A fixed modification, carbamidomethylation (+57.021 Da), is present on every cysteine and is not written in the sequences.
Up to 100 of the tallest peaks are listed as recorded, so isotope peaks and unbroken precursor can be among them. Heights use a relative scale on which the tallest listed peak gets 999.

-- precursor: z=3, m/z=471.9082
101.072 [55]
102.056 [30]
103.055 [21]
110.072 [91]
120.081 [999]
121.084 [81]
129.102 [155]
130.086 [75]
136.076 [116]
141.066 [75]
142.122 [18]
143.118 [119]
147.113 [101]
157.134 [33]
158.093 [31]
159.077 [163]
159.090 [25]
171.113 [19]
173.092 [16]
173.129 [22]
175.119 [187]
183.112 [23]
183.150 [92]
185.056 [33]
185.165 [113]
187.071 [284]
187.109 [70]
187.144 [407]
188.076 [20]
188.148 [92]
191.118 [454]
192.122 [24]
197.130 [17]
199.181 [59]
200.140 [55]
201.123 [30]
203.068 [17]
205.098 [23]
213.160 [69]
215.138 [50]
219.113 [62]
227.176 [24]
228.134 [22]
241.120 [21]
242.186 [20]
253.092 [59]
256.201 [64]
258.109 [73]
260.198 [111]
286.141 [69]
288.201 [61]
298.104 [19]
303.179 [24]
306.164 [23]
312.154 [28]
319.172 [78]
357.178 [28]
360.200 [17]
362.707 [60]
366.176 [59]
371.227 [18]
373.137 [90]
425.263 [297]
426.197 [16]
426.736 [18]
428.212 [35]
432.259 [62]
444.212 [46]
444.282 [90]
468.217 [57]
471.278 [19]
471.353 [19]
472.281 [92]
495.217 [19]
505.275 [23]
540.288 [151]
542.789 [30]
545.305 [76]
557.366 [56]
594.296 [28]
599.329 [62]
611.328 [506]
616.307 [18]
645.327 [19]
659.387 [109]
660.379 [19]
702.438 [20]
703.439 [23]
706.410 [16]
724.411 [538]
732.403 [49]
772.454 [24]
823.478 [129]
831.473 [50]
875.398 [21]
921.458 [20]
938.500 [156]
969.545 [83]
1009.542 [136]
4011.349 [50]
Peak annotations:
175.119	y(1)
288.201	y(2)
425.263	y(3)
540.288	y(4)
611.328	y(5)
306.164	y(5)²⁺
724.411	y(6)
362.707	y(6)²⁺
823.478	y(7)
938.500	y(8)
1009.542	y(9)
505.275	y(9)²⁺
219.113	b(2)
158.093	y(1)-NH3
594.296	y(5)-NH3
706.410	y(6)-H2O
191.118	a(2)
159.077	int. GE-CO
185.165	int. VL-CO
187.071	int. GE
205.098	int. FG
213.160	int. VL
253.092	int. DH
258.109	int. GEA
286.141	int. ADV
366.176	int. DHL
373.137	int. GEAD
102.056	immonium E
110.072	immonium H
120.081	immonium F
121.084	immonium F iso1
188.076	int. GE iso1
192.122	a(2) iso1
Best hit: AFGEADVLADHLR
Confidence: secure
Precursor mass error: -1.5 ppm; Share of listed intensity explained: 60%; Cleavages seen: 10 of 12; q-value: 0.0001; Source protein: Cns1/TTC4 wheel domain-containing protein (BJF96_g3381, A0A2J8CTX4); Species: Verticillium dahliae; Measured neutral mass: 1412.703 Da; Order taken from the database: A1-F2, G3-E4

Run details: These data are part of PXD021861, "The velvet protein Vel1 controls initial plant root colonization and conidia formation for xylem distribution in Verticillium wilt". Species sampled: Verticillium dahliae JR2. Sample details: strain: JR2; material: mycelium; medium: potato dextrose medium; time: 72 h growth; extract: GFP-Trap affinity pull-down. Digestion was done with trypsin. Measurements were performed with Q Exactive HF as the instrument. Peaks come from MaxQuant's processed lists, in which most multiply charged fragments are given as 1+.